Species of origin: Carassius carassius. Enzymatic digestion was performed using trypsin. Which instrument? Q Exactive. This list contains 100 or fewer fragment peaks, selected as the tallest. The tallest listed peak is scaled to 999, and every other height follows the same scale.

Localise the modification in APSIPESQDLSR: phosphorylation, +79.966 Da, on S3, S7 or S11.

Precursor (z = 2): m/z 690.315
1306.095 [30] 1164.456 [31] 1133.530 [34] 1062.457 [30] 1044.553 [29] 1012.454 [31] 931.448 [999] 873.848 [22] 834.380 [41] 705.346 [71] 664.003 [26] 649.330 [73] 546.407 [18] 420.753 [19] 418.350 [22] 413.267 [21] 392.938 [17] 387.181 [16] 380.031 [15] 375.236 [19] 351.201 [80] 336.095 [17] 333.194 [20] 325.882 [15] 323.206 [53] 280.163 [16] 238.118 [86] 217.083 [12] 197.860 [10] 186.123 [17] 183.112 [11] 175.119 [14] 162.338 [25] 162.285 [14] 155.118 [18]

Site: S3. Peptide: APS[Phospho]IPESQDLSR. Fits S3, not S7: y6 at 705.346, y7 at 834.380 and y8 at 931.448. S3 fits y6 at 705.346, y7 at 834.380 and y8 at 931.448; the alternative, S11, fails to.

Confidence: 99%
Peak assignments:
175.119  y1
217.083  int ES
238.118  b3-H3PO4
336.095  b3
351.201  b4-H3PO4
375.236  y3
705.346  y6
834.380  y7
931.448  y8